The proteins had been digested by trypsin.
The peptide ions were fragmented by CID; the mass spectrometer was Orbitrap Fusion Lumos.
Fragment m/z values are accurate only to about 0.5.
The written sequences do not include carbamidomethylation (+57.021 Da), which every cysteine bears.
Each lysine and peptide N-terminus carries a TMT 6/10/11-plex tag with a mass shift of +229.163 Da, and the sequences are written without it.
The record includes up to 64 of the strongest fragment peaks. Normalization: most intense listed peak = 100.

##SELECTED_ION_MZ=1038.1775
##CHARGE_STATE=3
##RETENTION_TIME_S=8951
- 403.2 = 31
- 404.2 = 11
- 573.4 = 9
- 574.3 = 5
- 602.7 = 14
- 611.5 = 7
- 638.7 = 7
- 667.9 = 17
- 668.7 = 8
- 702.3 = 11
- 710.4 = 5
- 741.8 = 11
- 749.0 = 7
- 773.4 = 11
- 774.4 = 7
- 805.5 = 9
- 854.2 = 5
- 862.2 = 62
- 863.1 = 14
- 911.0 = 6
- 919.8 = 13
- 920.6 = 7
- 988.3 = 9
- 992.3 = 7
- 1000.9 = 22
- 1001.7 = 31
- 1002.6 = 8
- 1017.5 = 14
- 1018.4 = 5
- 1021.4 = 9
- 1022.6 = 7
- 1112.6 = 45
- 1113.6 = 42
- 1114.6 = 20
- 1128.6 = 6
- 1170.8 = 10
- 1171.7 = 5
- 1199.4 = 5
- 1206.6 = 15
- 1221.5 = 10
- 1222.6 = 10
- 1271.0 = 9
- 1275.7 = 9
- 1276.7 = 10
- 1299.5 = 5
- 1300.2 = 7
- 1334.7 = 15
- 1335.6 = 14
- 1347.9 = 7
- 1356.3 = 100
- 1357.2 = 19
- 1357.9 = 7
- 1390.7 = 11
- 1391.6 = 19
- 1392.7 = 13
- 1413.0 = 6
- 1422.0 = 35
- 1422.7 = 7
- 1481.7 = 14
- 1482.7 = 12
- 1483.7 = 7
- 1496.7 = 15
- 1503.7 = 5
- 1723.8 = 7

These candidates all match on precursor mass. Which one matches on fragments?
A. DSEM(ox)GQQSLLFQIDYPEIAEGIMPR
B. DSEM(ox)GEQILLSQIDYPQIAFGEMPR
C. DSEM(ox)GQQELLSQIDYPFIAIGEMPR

Select A (DSEM(ox)GQQSLLFQIDYPEIAEGIMPR).

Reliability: 0.99
Ions assigned:
mz,ion
403.2,y3
404.2,y3 iso1
573.4,y5
611.5,b9++
667.9,b10++
702.3,y6
773.4,y7
805.5,b12++
862.2,b13++
919.8,b14++
1000.9,b15++
1021.4,b7
1022.6,b7 iso1
1112.6,y10
1170.8,b18++
1206.6,b19++
1221.5,b9
1271.0,b20++
1275.7,y11
1276.7,y22++
1334.7,b10
1335.6,b10 iso1
1390.7,y12
1481.7,b11
1482.7,b11 iso1
1503.7,y13